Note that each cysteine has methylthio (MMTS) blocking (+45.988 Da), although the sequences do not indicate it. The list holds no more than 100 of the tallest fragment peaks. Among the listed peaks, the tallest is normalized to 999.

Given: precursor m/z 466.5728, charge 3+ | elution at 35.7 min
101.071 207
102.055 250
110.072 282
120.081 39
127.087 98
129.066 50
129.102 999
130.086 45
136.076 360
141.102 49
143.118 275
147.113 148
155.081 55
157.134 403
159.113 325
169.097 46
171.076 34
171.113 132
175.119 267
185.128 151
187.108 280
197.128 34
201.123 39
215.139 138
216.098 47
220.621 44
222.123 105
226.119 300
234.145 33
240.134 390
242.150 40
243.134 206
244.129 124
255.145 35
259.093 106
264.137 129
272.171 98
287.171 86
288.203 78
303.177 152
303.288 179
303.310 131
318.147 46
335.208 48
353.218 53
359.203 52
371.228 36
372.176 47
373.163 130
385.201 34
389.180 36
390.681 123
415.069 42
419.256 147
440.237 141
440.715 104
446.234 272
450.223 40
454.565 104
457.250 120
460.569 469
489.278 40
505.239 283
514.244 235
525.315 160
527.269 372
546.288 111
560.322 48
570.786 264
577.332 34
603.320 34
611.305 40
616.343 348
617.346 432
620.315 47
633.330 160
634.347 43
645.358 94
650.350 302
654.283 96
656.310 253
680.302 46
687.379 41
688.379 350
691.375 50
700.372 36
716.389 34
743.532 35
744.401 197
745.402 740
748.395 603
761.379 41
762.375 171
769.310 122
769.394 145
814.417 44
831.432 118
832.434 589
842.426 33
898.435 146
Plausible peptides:
  EKIEELESHQR 99%
Modifications: none
Calculated monoisotopic mass: 1396.6947 Da
Share of listed intensity explained: 27%
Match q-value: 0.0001
Species: Mus musculus
Measured neutral mass: 1396.697 Da
Residues the ladder does not order: E1-K2
Explained peaks: 101.071 Q immonium; 102.055 a1; 110.072 H immonium; 175.119 y1; 220.621 y3 2+; 240.134 b2-H2O; 264.137 y4 2+; 303.177 y2; 353.218 b3-H2O; 371.228 b3; 372.176 internal-IEE; 385.201 y6 2+; 440.237 y3; 440.715 y7-H2O 2+; 460.569 precursor-H2O 3+; 505.239 y8-H2O 2+; 514.244 y8 2+; 527.269 y4; 570.786 y9 2+; 611.305 b5-H2O; 656.310 y5; 769.394 y6; 898.435 y7

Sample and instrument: The sample was sourced from Mus musculus. The study asks how Fgf/Erk signalling inhibition in mouse trophoblast stem cells turns the repressor Erf into a partner of the NCoR1/2 co-repressor complex to drive differentiation. Flag-tagged Erf or Tbl1x was pulled down from nuclear extracts of PD0325901-treated cells and interactors were identified by mass spectrometry. These two runs are Tbl1x-3xFlag pull-downs after PD treatment. Sample conditions: strain: TSGFP trophoblast stem cell line; material: trophoblast stem cells; genotype: Tbl1x-3xFlag overexpression; treatment: PD0325901; dose: 3 µM; extract: anti-FLAG co-immunoprecipitation of nuclear extract, on-bead digest; method: Q Exactive HF. Enzyme: trypsin. MS/MS fragmentation: HCD.